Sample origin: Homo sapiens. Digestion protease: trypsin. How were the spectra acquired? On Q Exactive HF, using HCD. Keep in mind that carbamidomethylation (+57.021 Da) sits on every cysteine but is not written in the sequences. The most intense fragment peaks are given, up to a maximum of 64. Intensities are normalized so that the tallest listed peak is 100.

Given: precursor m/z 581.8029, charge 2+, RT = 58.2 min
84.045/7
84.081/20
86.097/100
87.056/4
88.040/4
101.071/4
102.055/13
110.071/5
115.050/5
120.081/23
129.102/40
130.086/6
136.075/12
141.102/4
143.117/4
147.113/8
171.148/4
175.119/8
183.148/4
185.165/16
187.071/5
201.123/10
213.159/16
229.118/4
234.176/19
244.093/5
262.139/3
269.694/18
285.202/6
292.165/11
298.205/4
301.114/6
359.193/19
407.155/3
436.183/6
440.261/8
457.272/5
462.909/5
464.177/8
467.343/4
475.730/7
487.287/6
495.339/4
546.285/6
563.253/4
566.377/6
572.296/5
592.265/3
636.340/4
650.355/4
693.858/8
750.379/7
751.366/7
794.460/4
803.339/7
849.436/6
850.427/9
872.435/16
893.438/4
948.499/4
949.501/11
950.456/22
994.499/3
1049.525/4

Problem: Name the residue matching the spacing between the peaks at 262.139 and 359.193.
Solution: Gap: 97.054 | Match: proline (P) | Residue mass: 97.053

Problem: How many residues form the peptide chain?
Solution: Residues: 11.

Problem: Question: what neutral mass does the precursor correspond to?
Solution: Result 1161.591 Da; calc: (m/z − 1.00728) × 2.

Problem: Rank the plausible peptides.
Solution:
  IVGGGEYKPDK | fairly confident, 90%

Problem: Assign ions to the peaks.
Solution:
m/z 84.045: imm. E-H2O
m/z 84.081: imm. K-NH3
m/z 86.097: imm. L/I
m/z 88.040: imm. D
m/z 102.055: imm. E
m/z 129.102: y1-H2O
m/z 130.086: y1-NH3
m/z 136.075: imm. Y
m/z 147.113: y1
m/z 185.165: a2
m/z 213.159: b2
m/z 244.093: internal-GGE
m/z 262.139: y2
m/z 301.114: internal-GGGE
m/z 359.193: y3
m/z 407.155: internal-GGEY
m/z 475.730: y9++
m/z 487.287: y4
m/z 650.355: y5
m/z 893.438: y8
m/z 950.456: y9
m/z 1049.525: y10

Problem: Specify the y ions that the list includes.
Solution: y1, y2, y3, y4, y5, y8, y9 and y10.

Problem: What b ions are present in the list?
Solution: b2.

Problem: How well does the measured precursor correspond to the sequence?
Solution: The error is -10.1 ppm relative to the theoretical m/z of 581.8088.

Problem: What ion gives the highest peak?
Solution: The m/z 86.097 peak is imm. L/I, meaning the immonium ion of leucine or isoleucine.